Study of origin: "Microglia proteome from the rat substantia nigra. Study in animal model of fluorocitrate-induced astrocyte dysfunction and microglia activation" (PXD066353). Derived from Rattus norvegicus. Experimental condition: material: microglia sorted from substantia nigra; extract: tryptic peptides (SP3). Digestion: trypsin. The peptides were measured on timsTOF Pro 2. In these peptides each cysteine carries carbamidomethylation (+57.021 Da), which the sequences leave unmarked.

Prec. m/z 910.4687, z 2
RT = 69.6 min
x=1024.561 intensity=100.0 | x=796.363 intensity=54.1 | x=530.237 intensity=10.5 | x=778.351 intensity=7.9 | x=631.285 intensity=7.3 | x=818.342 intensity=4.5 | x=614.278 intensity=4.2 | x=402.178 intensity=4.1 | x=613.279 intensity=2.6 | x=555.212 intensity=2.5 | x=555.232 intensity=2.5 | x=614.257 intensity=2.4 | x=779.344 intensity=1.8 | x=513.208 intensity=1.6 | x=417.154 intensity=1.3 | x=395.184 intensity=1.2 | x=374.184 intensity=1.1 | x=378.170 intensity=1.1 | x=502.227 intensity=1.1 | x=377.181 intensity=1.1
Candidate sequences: unknown
Neutral mass: 1818.923 Da